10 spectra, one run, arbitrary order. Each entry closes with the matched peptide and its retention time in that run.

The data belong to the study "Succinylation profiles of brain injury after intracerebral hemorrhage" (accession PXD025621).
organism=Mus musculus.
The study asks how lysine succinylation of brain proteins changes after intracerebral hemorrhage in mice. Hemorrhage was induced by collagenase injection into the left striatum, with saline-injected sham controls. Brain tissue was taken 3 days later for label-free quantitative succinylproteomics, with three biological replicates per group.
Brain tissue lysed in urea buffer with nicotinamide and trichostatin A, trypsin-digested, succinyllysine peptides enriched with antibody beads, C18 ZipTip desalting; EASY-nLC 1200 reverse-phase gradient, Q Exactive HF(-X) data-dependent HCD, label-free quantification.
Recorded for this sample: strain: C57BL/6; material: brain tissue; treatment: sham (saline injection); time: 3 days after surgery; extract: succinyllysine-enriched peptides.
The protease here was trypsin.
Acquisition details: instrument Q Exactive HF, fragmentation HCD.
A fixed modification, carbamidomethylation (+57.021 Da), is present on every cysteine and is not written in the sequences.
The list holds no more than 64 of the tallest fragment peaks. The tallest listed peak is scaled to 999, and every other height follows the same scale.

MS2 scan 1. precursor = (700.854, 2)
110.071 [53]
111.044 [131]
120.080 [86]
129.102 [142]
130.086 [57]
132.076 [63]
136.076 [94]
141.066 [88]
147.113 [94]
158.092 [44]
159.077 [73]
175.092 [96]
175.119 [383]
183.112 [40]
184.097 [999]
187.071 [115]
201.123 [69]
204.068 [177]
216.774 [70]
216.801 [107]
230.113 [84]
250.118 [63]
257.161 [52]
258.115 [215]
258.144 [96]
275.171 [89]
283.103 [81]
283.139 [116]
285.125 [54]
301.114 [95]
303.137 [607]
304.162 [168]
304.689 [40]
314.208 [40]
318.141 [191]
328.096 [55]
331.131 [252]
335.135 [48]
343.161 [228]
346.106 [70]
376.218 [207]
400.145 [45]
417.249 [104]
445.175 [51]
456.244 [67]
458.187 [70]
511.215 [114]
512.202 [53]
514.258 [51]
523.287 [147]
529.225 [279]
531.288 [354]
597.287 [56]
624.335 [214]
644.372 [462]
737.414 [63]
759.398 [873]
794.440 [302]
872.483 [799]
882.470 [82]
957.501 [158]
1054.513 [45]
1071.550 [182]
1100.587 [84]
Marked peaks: 175.119: y1 | 304.162: y2 | 417.249: y3 | 531.288: y4 | 644.372: y5 | 759.398: y6 | 872.483: y7 | 1100.587: y8 | 187.071: b2 | 301.114: b3 | 529.225: b4 | 158.092: y1-NH3 | 514.258: y4-NH3 | 283.103: b3-H2O | 511.215: b4-H2O | 512.202: b4-NH3 | 159.077: a2 | 343.161: internal DIN | 456.244: internal NK[+100.0160]L | 458.187: internal DNK[+100.0160]
Call: ADNK[+100.0160]LDINLER
Est. probability: 99%
tR = 26.1 min

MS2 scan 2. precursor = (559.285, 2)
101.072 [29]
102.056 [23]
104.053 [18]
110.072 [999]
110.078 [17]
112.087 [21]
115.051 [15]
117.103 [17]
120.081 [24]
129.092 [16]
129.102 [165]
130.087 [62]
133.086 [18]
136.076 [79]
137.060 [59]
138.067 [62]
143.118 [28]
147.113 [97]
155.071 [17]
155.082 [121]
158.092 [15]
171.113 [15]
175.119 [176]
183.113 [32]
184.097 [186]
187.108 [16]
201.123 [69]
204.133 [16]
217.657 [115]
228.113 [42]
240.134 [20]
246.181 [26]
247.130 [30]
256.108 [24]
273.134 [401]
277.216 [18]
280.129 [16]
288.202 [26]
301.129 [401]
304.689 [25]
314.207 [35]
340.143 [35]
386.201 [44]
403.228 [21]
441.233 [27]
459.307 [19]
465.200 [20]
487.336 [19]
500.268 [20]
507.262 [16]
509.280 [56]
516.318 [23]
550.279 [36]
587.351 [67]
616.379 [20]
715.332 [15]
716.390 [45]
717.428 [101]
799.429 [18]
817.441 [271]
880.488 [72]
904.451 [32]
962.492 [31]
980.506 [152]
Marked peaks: 175.119: y1 | 403.228: y2 | 516.318: y3 | 587.351: y4 | 716.390: y5 | 817.441: y6 | 980.506: y7 | 301.129: b2 | 158.092: y1-NH3 | 386.201: y2-NH3 | 799.429: y6-H2O | 962.492: y7-H2O | 273.134: a2 | 550.279: prec-H2O 2+ | 465.200: internal YTEA | 102.056: imm(E) | 110.072: imm(H) | 112.087: imm(R-NH3) | 136.076: imm(Y)
Call: HYTEAIK[+100.0160]R
Est. probability: 99%
tR = 5.8 min

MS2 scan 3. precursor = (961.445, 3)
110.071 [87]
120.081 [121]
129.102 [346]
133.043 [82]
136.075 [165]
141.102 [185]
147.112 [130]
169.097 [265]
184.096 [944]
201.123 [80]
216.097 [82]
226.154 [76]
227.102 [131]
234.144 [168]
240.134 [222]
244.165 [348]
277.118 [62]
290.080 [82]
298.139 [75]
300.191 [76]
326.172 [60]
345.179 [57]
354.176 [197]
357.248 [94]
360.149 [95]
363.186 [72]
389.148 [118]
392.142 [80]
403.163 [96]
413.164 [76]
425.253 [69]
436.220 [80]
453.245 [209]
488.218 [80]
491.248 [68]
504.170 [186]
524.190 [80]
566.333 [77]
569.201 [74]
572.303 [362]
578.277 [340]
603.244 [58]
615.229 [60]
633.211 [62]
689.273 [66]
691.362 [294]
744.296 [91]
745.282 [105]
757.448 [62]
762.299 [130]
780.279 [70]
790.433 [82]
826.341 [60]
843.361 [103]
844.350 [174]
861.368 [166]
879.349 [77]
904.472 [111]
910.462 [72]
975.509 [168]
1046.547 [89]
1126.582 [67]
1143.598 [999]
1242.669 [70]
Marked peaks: 147.112: y1 | 234.144: y2 | 363.186: y3 | 491.248: y4 | 578.277: y5 | 691.362: y6 | 790.433: y7 | 904.472: y8 | 975.509: y9 | 1046.547: y10 | 1143.598: y11 | 572.303: y11 2+ | 1242.669: y12 | 360.149: b4 | 762.299: b7 | 861.368: b8 | 129.102: y1-H2O | 345.179: y3-H2O | 1126.582: y11-NH3 | 744.296: b7-H2O | 745.282: b7-NH3 | 843.361: b8-H2O | 844.350: b8-NH3 | 141.102: internal PA-CO | 169.097: internal PA | 201.123: internal LS | 216.097: internal NT | 240.134: internal PAA | 277.118: internal FE | 290.080: internal CE | 300.191: internal VLS | 354.176: internal PAAN | 389.148: internal CK[+100.0160] | 392.142: internal FED | 403.163: internal CEL | 453.245: internal PAANV | 488.218: internal CK[+100.0160]V | 566.333: internal PAANVL | 603.244: internal DCK[+100.0160]V | 120.081: imm(F) | 133.043: imm(C(cam))
Call: GSNTCELVFEDCK[+100.0160]VPAANVLSQESK
Est. probability: 99%
tR = 36.6 min

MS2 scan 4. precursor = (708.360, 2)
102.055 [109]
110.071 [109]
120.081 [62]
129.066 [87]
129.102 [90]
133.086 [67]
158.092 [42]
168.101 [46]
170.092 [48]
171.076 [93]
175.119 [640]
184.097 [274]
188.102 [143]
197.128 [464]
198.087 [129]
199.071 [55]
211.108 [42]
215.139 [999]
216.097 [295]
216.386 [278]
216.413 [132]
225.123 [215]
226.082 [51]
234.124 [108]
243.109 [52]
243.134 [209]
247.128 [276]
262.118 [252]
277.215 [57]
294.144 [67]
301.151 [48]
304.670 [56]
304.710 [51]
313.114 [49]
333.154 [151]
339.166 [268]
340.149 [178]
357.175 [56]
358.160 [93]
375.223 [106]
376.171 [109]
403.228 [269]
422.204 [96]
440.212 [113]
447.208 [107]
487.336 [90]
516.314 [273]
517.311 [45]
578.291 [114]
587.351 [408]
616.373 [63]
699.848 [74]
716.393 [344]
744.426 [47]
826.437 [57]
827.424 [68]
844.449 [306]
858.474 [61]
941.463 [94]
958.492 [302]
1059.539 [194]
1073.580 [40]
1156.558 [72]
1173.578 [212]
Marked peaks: 175.119: y1 | 403.228: y2 | 516.314: y3 | 587.351: y4 | 716.393: y5 | 844.449: y6 | 958.492: y7 | 1059.539: y8 | 1173.578: y9 | 243.134: b2 | 357.175: b3 | 158.092: y1-NH3 | 826.437: y6-H2O | 827.424: y6-NH3 | 941.463: y7-NH3 | 1156.558: y9-NH3 | 578.291: y9-H2O 2+ | 225.123: b2-H2O | 339.166: b3-H2O | 340.149: b3-NH3 | 440.212: b4-H2O | 102.055: a1 | 215.139: a2 | 699.848: prec-NH3 2+ | 188.102: internal NT-CO | 198.087: internal NT-H2O | 216.097: internal NT | 243.109: internal NQ
Call: EINTNQEALK[+100.0160]R
Est. probability: 99%
tR = 10.4 min

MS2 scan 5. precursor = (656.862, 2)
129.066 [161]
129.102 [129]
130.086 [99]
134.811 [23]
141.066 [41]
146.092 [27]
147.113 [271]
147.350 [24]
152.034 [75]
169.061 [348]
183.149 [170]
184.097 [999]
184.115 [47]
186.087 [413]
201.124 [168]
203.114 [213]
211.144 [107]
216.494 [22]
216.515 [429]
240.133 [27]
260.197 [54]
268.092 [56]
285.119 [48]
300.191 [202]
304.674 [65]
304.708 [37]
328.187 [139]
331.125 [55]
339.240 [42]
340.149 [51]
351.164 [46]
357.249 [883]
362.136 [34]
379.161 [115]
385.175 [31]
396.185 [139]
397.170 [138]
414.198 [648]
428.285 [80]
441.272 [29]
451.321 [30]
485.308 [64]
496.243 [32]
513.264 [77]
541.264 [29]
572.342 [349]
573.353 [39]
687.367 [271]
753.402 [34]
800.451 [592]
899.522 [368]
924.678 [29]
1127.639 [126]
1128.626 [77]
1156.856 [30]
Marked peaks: 147.113: y1 | 260.197: y2 | 357.249: y3 | 428.285: y4 | 485.308: y5 | 572.342: y6 | 687.367: y7 | 800.451: y8 | 899.522: y9 | 1127.639: y10 | 186.087: b2 | 414.198: b3 | 513.264: b4 | 129.102: y1-H2O | 130.086: y1-NH3 | 339.240: y3-H2O | 169.061: b2-NH3 | 396.185: b3-H2O | 397.170: b3-NH3 | 496.243: b4-NH3 | 129.066: internal GA | 183.149: internal PI-CO | 211.144: internal PI | 300.191: internal K[+100.0160]V-CO | 328.187: internal K[+100.0160]V | 331.125: internal DSGA | 441.272: internal K[+100.0160]VL
Call: GQK[+100.0160]VLDSGAPIK
Est. probability: 99%
tR = 17.3 min

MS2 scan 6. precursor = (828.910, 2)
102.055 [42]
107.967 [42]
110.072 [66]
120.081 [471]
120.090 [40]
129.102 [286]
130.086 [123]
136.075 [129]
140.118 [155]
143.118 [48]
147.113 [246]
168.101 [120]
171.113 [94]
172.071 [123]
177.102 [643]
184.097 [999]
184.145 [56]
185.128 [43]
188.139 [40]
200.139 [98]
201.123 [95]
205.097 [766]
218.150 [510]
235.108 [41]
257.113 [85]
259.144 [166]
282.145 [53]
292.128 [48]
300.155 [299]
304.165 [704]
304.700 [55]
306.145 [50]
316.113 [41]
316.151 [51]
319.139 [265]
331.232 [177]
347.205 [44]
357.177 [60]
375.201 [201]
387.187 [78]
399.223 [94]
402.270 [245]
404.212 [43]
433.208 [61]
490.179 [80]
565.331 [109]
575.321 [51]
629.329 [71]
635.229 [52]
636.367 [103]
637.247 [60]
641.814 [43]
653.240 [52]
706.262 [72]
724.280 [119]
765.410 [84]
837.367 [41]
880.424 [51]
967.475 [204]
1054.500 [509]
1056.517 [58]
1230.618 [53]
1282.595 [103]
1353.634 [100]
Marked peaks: 147.113: y1 | 218.150: y2 | 331.232: y3 | 402.270: y4 | 565.331: y5 | 636.367: y6 | 765.410: y7 | 880.424: y8 | 967.475: y9 | 1054.500: y10 | 1282.595: y11 | 641.814: y11 2+ | 1353.634: y12 | 205.097: b2 | 304.165: b3 | 375.201: b4 | 129.102: y1-H2O | 130.086: y1-NH3 | 200.139: y2-H2O | 201.123: y2-NH3 | 177.102: a2 | 347.205: a4 | 143.118: internal VA-CO | 171.113: internal VA | 185.128: internal AI | 235.108: internal AY | 300.155: internal AK[+100.0160] | 306.145: internal AYA | 316.113: internal DEA | 316.151: internal K[+100.0160]S | 387.187: internal AK[+100.0160]S | 399.223: internal VAK[+100.0160] | 102.055: imm(E) | 120.081: imm(F) | 136.075: imm(Y)
Call: GFVAK[+100.0160]SSDEAYAIAK
Est. probability: 99%
tR = 25.0 min

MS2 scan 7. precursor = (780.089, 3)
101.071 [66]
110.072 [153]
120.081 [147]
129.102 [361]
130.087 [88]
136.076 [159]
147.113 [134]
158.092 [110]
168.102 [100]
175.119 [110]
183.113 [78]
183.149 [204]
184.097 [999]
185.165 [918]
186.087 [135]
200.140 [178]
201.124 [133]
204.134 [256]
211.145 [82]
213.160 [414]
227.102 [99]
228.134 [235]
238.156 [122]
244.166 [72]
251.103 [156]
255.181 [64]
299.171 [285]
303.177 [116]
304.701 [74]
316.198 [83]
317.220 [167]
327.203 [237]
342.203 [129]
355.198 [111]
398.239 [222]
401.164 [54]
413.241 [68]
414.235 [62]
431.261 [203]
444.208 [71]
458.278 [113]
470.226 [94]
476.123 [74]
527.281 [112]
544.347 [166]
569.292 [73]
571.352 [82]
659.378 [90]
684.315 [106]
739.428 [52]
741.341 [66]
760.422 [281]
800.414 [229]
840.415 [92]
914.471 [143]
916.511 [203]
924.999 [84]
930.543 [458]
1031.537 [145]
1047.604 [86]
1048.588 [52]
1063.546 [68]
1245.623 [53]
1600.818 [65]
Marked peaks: 147.113: y1 | 204.134: y2 | 317.220: y3 | 431.261: y4 | 544.347: y5 | 659.378: y6 | 760.422: y7 | 916.511: y9 | 1031.537: y10 | 1245.623: y12 | 800.414: y15 2+ | 914.471: y16 2+ | 1063.546: y19 2+ | 213.160: b2 | 327.203: b3 | 398.239: b4 | 739.428: b6 | 129.102: y1-H2O | 130.087: y1-NH3 | 414.235: y4-NH3 | 185.165: a2 | 299.171: internal LNA | 355.198: internal PEK | 413.241: internal ALK[+100.0160] | 444.208: internal TDIN | 470.226: internal PEKD | 527.281: internal NALK[+100.0160] | 569.292: internal PEKDV
Call: VLNALK[+100.0160]PEKDVDGVTDINLGK
Est. probability: 98%
tR = 33.3 min

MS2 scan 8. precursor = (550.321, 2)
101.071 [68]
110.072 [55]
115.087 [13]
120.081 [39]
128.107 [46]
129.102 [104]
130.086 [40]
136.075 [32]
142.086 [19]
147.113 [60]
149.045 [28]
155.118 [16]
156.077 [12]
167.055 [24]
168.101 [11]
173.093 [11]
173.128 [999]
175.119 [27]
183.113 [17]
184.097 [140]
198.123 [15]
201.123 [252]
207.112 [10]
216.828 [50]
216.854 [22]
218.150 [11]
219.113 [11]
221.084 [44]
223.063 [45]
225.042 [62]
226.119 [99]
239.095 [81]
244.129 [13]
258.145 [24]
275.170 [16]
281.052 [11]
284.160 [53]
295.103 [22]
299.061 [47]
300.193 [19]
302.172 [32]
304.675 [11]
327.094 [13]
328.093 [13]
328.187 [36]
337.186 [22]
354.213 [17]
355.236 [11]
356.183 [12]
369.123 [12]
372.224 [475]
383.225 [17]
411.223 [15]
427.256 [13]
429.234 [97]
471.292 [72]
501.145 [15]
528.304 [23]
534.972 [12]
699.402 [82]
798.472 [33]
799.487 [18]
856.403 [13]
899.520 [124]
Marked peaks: 147.113: y1 | 275.170: y2 | 372.224: y3 | 471.292: y4 | 699.402: y5 | 798.472: y6 | 899.520: y7 | 201.123: b2 | 302.172: b3 | 129.102: y1-H2O | 130.086: y1-NH3 | 258.145: y2-NH3 | 354.213: y3-H2O | 183.113: b2-H2O | 284.160: b3-H2O | 383.225: b4-H2O | 173.128: a2 | 198.123: internal PQ-CO | 226.119: internal PQ | 300.193: internal VTV | 328.187: internal VK[+100.0160] | 411.223: internal TVK[+100.0160]-H2O | 427.256: internal VK[+100.0160]V | 429.234: internal TVK[+100.0160] | 528.304: internal VTVK[+100.0160] | 101.071: imm(Q)
Call: TVTVK[+100.0160]VPQK
Est. probability: 99%
tR = 12.7 min

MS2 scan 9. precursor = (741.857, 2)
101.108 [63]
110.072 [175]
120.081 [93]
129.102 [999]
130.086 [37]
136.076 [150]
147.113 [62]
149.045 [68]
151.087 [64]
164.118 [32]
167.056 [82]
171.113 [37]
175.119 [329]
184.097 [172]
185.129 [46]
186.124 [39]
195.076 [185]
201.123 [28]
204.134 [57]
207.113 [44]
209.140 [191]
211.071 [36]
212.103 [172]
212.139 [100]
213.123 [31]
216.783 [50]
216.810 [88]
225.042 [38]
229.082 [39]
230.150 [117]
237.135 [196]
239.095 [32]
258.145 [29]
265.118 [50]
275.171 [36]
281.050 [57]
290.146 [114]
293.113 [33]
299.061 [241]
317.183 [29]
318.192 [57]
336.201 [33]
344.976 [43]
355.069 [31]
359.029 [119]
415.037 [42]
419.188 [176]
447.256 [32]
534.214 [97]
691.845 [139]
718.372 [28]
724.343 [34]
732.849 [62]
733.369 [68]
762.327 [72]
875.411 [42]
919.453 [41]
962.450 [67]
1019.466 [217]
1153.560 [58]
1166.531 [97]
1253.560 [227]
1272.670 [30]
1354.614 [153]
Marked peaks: 175.119: y1 | 290.146: y2 | 419.188: y3 | 534.214: y4 | 762.327: y5 | 875.411: y6 | 962.450: y7 | 1019.466: y8 | 1166.531: y9 | 1253.560: y10 | 1354.614: y11 | 230.150: b2 | 317.183: b3 | 212.139: b2-H2O | 213.123: b2-NH3 | 101.108: a1 | 732.849: prec-H2O 2+ | 258.145: internal GSL | 120.081: imm(F)
Call: KTSFGSLK[+100.0160]DEDR
Est. probability: 99%
tR = 11.7 min

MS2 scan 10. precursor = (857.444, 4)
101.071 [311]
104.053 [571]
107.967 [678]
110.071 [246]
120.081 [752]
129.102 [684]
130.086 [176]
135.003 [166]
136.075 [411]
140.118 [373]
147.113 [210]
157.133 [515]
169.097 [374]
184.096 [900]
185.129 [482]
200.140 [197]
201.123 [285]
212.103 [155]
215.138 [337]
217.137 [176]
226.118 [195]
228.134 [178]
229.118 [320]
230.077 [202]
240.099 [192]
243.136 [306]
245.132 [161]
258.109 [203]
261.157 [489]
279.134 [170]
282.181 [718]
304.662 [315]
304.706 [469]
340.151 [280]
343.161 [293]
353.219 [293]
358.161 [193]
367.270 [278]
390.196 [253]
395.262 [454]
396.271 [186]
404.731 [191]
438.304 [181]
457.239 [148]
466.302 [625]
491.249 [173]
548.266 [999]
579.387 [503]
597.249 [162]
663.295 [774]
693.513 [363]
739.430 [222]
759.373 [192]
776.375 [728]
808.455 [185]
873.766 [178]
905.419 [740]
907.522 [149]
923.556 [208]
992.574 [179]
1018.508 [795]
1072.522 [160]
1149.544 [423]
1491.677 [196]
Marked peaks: 147.113: y1 | 261.157: y2 | 390.196: y3 | 491.249: y4 | 548.266: y5 | 663.295: y6 | 776.375: y7 | 905.419: y8 | 1018.508: y9 | 1149.544: y10 | 185.129: b2 | 282.181: b3 | 353.219: b4 | 466.302: b5 | 579.387: b6 | 923.556: b10 | 129.102: y1-H2O | 130.086: y1-NH3 | 992.574: b11-H2O | 157.133: a2 | 169.097: internal AP | 200.140: internal NL-CO | 201.123: internal IS | 215.138: internal LE-CO | 217.137: internal LM-CO | 228.134: internal NL | 229.118: internal VE | 230.077: internal DN | 240.099: internal EQ-H2O | 243.136: internal LE | 245.132: internal LM | 258.109: internal EQ | 340.151: internal EK[+100.0160]-H2O | 343.161: internal LDN | 358.161: internal EK[+100.0160] | 101.071: imm(Q) | 104.053: imm(M)
Call: IAPALISSGISVVEQEK[+100.0160]LDNLMLELDGTENK
Est. probability: 99%
tR = 57.3 min